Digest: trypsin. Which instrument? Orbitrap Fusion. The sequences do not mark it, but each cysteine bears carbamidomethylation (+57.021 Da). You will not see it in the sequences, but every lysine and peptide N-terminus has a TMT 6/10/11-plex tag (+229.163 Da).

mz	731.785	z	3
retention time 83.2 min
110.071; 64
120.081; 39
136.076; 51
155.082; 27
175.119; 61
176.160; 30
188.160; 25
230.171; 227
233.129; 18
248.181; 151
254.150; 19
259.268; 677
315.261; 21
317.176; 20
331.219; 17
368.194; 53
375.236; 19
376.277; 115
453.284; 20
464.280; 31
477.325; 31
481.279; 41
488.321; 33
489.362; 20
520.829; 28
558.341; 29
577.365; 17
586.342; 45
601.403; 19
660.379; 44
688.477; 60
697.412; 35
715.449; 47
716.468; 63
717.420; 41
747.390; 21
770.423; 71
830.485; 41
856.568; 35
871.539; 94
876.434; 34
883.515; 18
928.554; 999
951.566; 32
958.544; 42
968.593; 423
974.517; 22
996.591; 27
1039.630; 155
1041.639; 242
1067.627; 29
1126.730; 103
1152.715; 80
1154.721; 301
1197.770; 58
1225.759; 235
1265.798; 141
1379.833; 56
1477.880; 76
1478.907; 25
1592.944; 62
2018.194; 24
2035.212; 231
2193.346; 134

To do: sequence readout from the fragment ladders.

Precursor (3+) at m/z 731.785: neutral mass 2192.333 Da.

Start at 19.018 (water plus a proton) and follow the y series from the C-terminus:
y1 175.119: +156.101 = R
y3 375.236: +200.117 = a gap, perhaps L/I + S, or T + V
y4 488.321: +113.085 = L/I
y5 601.403: +113.082 = L/I
y6 715.449: +114.046 = N
y 871.539: +156.090 = a gap, perhaps R, or G + V
y 968.593: +97.054 = P
y 1039.630: +71.037 = A
y 1152.715: +113.085 = L/I
y 1265.798: +113.083 = L/I
y 1477.880: +212.082 = a gap, perhaps D + P
Interval from the last y ion to the full peptide (MH+): 715.46 = a gap, perhaps E + K(+229.16), after taking off the terminal +229.16

The b series goes from the N-terminus, and its starting value is a proton (1.007):
b2 716.468: +715.461 = a gap, perhaps E + K(+229.16), after taking off the terminal +229.16
b4 928.554: +212.086 = a gap, perhaps D + P
b5 1041.639: +113.085 = L/I
b6 1154.721: +113.082 = L/I
b7 1225.759: +71.038 = A
b9 1379.833: +154.074 = a gap, perhaps G + P
b10 1478.907: +99.074 = V
b11 1592.944: +114.037 = N

From b 1379.833, y 871.539 and the neutral mass: 57.02 = G

These singly charged ions give only part of the sequence: <gap 715.461><gap 212.086>LLAPGVNLL<gap 200.117>R. Mass does not tell L from I, so L stands for either.

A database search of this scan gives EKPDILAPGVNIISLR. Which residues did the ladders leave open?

715.461 = [+229.1629]-EK[+229.1629] (calculated 715.463)
212.086 = PD (calculated 212.080)
200.117 = SL (calculated 200.116)
Calculated mass 2192.330 Da; observed 2192.333 Da.

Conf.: secure
Assignments: y1 175.119, y3 375.236, y4 488.321, y5 601.403, y6 715.449, y8 871.539, y9 968.593, y10 1039.630, y11 1152.715, y12 1265.798, y14 1477.880, b2 716.468, b4 928.554, b5 1041.639, b6 1154.721, b7 1225.759, b9 1379.833, b10 1478.907, b11 1592.944, y9-NH3 951.566, a1 331.219, a2 688.477, a6 1126.730, a7 1197.770, p 2193.346, internal-PG 155.082, internal-PGV 254.150, internal-PGVN 368.194, internal-PGVNI 481.279, cleaved tag 230.171